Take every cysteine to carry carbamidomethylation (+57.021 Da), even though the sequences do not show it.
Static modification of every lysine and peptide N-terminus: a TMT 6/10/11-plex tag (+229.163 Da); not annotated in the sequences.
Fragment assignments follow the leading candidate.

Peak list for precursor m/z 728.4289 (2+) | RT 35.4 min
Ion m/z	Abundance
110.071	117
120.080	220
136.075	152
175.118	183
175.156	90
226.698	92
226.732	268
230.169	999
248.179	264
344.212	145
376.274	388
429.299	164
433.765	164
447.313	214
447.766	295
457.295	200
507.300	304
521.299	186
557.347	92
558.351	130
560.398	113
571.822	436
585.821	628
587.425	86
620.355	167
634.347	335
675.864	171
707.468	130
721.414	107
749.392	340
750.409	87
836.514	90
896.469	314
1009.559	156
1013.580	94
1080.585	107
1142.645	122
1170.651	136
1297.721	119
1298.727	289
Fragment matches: y1 +K (376.27); y2 +A (447.31); y3 +I (560.40); y4 +F (707.47); y5 +E (836.51); b2 +GG (344.21); b3 +L (457.30); b4 +Y (620.36); b5 +E (749.39); b6 +F (896.47); b7 +I (1009.56); b8 +A (1080.59); a3 (429.30); a5 (721.41); imm F (120.08); imm Y (136.08); intact tag (230.17)
Rank 1: GGLYEFIAK (confidence 99%)
Modifications: only the fixed ones
Monoisotopic mass: 1454.8539 Da
Precursor mass error: -7.3 ppm
Intensity explained: 46%
Cleavages seen: 7 of 8
Precursor neutral mass: 1454.843 Da

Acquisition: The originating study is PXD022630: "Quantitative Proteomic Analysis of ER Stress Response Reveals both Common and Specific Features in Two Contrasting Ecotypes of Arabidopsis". Species of origin: Arabidopsis thaliana. Sample details: material: whole seedlings. Enzymatic digestion was performed using trypsin. Measured on Q Exactive (HCD).